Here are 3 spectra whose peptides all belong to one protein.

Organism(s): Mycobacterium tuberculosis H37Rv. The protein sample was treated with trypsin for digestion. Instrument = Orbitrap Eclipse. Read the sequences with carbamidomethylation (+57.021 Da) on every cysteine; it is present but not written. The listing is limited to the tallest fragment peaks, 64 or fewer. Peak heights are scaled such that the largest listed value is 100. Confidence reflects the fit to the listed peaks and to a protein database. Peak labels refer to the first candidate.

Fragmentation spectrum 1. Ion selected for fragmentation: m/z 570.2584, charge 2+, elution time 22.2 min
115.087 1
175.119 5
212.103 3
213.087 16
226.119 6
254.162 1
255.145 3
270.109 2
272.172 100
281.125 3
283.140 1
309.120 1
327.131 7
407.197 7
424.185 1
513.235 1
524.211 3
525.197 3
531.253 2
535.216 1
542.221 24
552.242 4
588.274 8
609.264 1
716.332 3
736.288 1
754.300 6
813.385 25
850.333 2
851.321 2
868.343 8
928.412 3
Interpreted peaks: 175.119 y1 | 272.172 y2 | 531.253 y5 | 588.274 y6 | 716.332 y7 | 813.385 y8 | 407.197 y8++ | 928.412 y9 | 513.235 y10++ | 212.103 b3 | 327.131 b4 | 424.185 b5 | 552.242 b6 | 609.264 b7 | 868.343 b10 | 254.162 y2-H2O | 255.145 y2-NH3 | 309.120 b4-H2O | 535.216 b6-NH3 | 736.288 b9-NH3 | 850.333 b10-H2O | 851.321 b10-NH3 | 213.087 int. PD | 226.119 int. PQ | 270.109 int. GPD | 283.140 int. PQG | 542.221 int. PQGGSD
Match: GGPDPQGGSDPR
Chance of being right: 0.99
Also possible: nothing close

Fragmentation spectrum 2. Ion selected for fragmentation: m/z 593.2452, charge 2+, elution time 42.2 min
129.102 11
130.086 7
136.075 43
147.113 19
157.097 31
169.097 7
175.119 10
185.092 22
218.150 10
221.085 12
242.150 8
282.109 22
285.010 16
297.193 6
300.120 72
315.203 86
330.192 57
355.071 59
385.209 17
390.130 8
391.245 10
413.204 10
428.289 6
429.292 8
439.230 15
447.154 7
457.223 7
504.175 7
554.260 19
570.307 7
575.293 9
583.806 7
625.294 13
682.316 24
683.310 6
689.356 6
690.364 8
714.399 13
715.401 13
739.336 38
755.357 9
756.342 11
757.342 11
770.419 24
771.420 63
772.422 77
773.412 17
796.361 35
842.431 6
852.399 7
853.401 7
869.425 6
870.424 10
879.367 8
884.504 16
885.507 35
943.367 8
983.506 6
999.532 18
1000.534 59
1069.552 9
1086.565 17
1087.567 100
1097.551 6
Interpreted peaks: 175.119 y1 | 439.230 y3 | 554.260 y4 | 625.294 y5 | 682.316 y6 | 739.336 y7 | 796.361 y8 | 390.130 b3 | 447.154 b4 | 504.175 b5 | 136.075 imm. Y
Match: (-17.03)-QDYGGGADYTR
Chance of being right: 0.99
Also possible: nothing close

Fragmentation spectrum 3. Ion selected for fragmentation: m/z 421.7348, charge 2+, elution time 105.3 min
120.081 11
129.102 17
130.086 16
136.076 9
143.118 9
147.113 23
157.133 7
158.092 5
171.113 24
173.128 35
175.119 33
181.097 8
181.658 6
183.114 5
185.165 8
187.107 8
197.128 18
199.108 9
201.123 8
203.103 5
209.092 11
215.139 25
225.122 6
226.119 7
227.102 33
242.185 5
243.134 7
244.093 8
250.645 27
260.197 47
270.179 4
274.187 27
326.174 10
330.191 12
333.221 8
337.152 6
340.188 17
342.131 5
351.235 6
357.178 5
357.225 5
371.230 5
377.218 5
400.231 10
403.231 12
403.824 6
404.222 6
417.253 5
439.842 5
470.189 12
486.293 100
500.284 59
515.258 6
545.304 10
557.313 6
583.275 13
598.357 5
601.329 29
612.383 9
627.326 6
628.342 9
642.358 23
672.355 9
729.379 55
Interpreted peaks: 147.113 y1 | 260.197 y2 | 486.293 y4 | 601.329 y5 | 672.355 y6 | 729.379 y7 | 171.113 b2 | 357.178 b4 | 583.275 b6 | 129.102 y1-H2O | 130.086 y1-NH3 | 242.185 y2-H2O | 371.230 y3-H2O | 143.118 a2 | 244.093 int. GAD | 340.188 int. PEL | 342.131 int. DPE
Match: LGADPELK
Chance of being right: 0.99
Also possible: nothing close

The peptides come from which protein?
FHA domain-containing protein FhaA (fhaA, P71590).

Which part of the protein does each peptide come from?
LGADPELK (74-81), GGPDPQGGSDPR (188-199), QDYGGGADYTR (368-378).

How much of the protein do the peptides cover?
Of 527 residues, they cover 31 (6%).